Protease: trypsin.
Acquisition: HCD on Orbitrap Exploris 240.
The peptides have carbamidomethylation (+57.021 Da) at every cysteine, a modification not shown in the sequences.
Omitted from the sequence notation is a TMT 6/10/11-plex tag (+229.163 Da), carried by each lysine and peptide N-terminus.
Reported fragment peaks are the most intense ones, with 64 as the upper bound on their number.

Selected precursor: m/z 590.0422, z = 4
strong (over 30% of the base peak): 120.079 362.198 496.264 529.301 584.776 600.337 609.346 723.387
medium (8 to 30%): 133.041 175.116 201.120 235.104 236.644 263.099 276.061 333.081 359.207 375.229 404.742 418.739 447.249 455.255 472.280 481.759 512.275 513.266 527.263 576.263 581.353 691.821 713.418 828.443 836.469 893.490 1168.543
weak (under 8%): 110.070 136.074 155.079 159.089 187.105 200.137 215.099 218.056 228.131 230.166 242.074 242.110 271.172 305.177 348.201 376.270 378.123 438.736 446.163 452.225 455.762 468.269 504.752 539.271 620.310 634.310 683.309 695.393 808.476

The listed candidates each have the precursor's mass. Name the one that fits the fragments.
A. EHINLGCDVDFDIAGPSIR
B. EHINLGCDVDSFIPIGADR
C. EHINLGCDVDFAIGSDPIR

(A)
The number of matched b and y ions is 23 for A, 16 for B and 17 for C.

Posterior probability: 99%
Matched peaks: 110.070 = H immonium, 120.079 = F immonium, 133.041 = C(cam) immonium, 155.079 = internal GP, 175.116 = y1, 187.105 = internal DV-CO, 201.120 = internal SI, 215.099 = internal DV, 218.056 = internal GC, 228.131 = y4-NH3++, 230.166 = whole tag, 235.104 = internal DF-CO, 236.644 = y4++, 242.110 = internal GPS, 263.099 = internal DF, 271.172 = y2-NH3, 276.061 = internal CD, 305.177 = b3++, 333.081 = internal GCD, 359.207 = b1, 362.198 = b4++, 375.229 = y3, 378.123 = internal DFD, 418.739 = b5++, 438.736 = b6-NH3++, 446.163 = internal LGCD, 447.249 = b6++, 455.255 = y4-NH3, 468.269 = a2, 472.280 = y4, 496.264 = b2, 512.275 = y5-NH3, 527.263 = b7++, 529.301 = y5, 576.263 = b8-NH3++, 581.353 = a3, 584.776 = b8++, 600.337 = y6, 609.346 = b3, 634.310 = b9++, 683.309 = b10-NH3++, 691.821 = b10++, 695.393 = a4, 713.418 = y7, 723.387 = b4, 808.476 = a5, 828.443 = y8, 836.469 = b5, 893.490 = b6, 1168.543 = b8